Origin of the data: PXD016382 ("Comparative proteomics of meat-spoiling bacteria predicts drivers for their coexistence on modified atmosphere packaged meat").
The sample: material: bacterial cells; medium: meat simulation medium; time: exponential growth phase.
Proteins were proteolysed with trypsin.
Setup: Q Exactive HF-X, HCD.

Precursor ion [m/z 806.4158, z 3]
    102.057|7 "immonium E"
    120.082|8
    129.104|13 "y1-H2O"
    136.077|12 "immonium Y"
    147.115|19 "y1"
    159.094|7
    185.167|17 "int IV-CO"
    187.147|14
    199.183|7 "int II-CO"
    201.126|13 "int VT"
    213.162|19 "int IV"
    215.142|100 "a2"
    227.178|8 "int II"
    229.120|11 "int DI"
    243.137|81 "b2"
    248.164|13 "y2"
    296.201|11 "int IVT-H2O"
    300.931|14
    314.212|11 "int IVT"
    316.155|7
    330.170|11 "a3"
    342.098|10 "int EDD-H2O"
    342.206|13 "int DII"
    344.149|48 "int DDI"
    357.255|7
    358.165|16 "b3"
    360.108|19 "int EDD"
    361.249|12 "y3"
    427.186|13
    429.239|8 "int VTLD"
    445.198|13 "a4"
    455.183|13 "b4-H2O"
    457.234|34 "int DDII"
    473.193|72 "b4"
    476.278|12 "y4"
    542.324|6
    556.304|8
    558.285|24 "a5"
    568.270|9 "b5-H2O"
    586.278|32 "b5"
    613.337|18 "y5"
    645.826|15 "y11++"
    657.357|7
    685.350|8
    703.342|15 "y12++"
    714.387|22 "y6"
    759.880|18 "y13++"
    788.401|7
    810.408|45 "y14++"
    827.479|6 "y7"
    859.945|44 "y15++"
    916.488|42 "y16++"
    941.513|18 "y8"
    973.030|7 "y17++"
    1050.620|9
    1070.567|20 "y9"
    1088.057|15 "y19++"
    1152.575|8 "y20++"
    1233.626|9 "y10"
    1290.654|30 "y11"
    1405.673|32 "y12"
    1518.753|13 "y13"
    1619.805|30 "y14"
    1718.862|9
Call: IEDDIIVTLDGYENLTHDLTK - high
PTMs: none; Mass error: +10.2 ppm; Explained intensity: 90%; Bonds covered: 20 of 20; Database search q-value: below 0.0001